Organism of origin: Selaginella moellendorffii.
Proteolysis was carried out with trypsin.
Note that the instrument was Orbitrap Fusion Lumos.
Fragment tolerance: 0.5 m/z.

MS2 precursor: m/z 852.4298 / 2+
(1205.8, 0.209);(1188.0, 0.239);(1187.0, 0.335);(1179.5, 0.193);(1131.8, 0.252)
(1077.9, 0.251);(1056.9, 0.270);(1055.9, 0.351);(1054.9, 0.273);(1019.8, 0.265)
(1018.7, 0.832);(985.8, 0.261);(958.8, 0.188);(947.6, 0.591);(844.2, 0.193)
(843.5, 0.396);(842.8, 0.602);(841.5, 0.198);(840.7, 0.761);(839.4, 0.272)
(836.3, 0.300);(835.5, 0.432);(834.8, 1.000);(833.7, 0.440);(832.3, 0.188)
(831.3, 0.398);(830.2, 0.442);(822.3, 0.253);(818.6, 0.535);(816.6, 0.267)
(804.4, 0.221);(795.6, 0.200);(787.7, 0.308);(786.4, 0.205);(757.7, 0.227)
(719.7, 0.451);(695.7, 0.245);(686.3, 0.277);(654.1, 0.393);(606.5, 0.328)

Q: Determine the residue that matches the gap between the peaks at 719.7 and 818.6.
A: Delta = 98.9; match: valine (V) (residue mass 99.1).

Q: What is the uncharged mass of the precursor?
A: 1702.845 Da, obtained as 2 × (m/z − 1.00728).

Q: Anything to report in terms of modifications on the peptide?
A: No reportable modification.

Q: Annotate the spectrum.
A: 606.5 y5, 719.7 y6, 818.6 y7, 947.6 y8, 1018.7 y9, 1131.8 y10, 686.3 b6, 757.7 b7, 985.8 b9, 843.5 prec-H2O(2+), 1019.8 y9 isotope

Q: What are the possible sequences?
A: LTDNEIAEVLNETSR (99%)

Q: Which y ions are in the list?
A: y5, y6, y7, y8, y9 and y10.

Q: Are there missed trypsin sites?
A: The peptide contains none.